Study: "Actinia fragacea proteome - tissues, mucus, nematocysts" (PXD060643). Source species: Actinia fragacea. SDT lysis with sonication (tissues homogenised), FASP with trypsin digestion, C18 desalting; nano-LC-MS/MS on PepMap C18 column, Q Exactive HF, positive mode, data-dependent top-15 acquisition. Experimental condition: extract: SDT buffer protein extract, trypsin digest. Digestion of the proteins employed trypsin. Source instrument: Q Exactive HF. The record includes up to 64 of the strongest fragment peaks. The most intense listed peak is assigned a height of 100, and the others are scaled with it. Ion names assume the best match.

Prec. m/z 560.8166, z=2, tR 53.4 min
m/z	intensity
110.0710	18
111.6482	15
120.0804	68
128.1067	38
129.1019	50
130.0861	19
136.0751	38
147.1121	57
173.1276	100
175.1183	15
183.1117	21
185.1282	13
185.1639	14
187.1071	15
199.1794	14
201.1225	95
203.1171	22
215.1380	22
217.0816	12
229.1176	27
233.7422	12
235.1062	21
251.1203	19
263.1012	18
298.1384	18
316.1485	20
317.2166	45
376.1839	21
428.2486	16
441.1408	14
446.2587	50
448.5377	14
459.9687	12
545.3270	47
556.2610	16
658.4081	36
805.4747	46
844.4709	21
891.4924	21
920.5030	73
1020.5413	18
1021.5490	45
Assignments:
mz,ion
120.0804,immonium F
129.1019,y1-H2O
130.0861,y1-NH3
147.1121,y1
173.1276,a2
183.1117,b2-H2O
201.1225,b2
217.0816,internal TD
229.1176,internal VE
235.1062,internal DF-CO
263.1012,internal DF
298.1384,b3-H2O
316.1485,b3
317.2166,y3
376.1839,internal DFL
428.2486,y4-H2O
446.2587,y4
545.3270,y5
658.4081,y6
805.4747,y7
920.5030,y8
1021.5490,y9
Suggested sequence: VTDFLVEGLK
Estimated probability: 99%
Other candidates: none close
Chemical formula: C52H85N11O16 | Calculated monoisotopic mass: 1119.6176 Da | Precursor mass error: +1.0 ppm | Explained intensity: 71% | Precursor neutral mass: 1119.619 Da | Residues the ladder does not order: G8-L9